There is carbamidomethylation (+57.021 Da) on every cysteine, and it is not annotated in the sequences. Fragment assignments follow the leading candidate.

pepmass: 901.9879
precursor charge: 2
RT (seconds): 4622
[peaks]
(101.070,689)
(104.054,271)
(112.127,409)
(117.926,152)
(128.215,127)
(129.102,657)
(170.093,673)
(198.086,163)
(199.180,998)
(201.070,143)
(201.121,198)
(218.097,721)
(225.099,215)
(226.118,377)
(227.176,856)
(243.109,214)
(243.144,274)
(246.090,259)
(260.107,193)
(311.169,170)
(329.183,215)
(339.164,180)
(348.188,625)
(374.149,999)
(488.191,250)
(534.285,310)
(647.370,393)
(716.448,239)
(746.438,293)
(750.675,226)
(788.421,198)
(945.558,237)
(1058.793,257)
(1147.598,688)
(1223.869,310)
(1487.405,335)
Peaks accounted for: y_3 +NKS 348.188; y_5 +SV 534.285; y_6 +L 647.370; y_7 +V 746.438; b_2 +NM 246.090; b_3 +Q 374.149; b_4 +N 488.191; a_2 218.097; Q immonium 101.070; M immonium 104.054
Peptide candidates: {"NMQNLLETIVLSVNKS": "90%"}
Mods: none; Monoisotopic mass: 1801.9608 Da; Mass error: +0.3 ppm; Cleavages seen: 7 of 15; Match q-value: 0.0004; Order not shown by the fragments: N1-M2, L5-I9, S12-V13, N14-S16

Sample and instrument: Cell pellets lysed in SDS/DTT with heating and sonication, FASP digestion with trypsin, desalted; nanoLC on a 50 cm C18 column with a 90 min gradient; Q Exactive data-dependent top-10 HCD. Conditions of this sample: organism: Treponema pedis; material: cell pellet. For digestion, trypsin was used. Recorded on Q Exactive.